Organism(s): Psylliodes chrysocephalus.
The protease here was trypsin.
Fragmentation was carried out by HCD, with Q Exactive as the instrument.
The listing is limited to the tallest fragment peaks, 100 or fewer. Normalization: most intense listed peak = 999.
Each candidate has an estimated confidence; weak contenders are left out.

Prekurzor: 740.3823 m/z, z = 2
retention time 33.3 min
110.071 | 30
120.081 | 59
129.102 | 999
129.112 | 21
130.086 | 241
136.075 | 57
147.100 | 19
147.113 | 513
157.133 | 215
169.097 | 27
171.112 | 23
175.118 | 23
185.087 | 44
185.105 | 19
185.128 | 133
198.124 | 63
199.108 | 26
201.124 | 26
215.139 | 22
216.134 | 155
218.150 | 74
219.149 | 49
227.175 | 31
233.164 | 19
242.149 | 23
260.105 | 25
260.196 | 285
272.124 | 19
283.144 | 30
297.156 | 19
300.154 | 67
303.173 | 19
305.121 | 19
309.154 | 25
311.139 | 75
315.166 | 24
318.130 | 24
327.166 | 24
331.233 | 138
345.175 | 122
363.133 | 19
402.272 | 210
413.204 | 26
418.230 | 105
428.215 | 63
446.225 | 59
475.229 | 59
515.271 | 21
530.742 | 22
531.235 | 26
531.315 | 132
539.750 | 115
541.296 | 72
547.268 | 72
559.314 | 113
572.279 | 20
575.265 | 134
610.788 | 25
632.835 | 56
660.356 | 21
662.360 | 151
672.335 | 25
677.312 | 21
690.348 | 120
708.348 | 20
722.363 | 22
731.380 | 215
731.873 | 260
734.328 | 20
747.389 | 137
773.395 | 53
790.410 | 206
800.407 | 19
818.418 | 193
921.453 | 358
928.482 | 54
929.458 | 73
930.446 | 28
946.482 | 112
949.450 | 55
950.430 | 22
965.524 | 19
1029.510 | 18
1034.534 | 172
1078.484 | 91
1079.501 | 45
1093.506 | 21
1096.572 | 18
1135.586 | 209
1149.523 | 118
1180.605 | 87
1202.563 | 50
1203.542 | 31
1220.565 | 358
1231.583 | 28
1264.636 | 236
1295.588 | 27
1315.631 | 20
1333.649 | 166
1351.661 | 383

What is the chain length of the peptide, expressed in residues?
It has 13 residues.

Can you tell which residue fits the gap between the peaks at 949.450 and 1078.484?
Gap: 129.034 | Match: glutamate (E) | Residue mass: 129.043

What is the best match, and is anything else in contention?
KSETLMQMEAAIK
Confidence: 99%

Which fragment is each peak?
| m/z | ion |
|---|---|
| 129.10 | y1-H2O |
| 130.09 | y1-NH3 |
| 147.11 | y1 |
| 198.12 | b2-H2O |
| 199.11 | b2-NH3 |
| 215.14 | internal TL |
| 216.13 | b2 |
| 260.11 | internal MQ |
| 260.20 | y2 |
| 272.12 | internal EAA |
| 318.13 | internal SET |
| 327.17 | b3-H2O |
| 331.23 | y3 |
| 345.18 | b3 |
| 402.27 | y4 |
| 428.22 | b4-H2O |
| 446.23 | b4 |
| 475.23 | b8^2 |
| 530.74 | b9-H2O^2 |
| 531.24 | b9-NH3^2 |
| 531.32 | y5 |
| 539.75 | b9^2 |
| 541.30 | b5-H2O |
| 559.31 | b5 |
| 575.27 | b10^2 |
| 610.79 | b11^2 |
| 662.36 | y6 |
| 672.34 | b6-H2O |
| 690.35 | b6 |
| 731.38 | prec-H2O^2 |
| 731.87 | prec-NH3^2 |
| 773.40 | y7-NH3 |
| 790.41 | y7 |
| 800.41 | b7-H2O |
| 818.42 | b7 |
| 921.45 | y8 |
| 949.45 | b8 |
| 1034.53 | y9 |
| 1078.48 | b9 |
| 1135.59 | y10 |
| 1149.52 | b10 |
| 1202.56 | b11-H2O |
| 1203.54 | b11-NH3 |
| 1220.57 | b11 |
| 1264.64 | y11 |
| 1315.63 | b12-H2O |
| 1333.65 | b12 |
| 1351.66 | y12 |
Probably co-isolated: ALDSM[+15.9949]QASLEAEAK/2 at m/z 740.36, with b2 185.13, y2 218.15, b3 300.15, y4 418.23, y6 660.36, y7 747.39, y9 946.48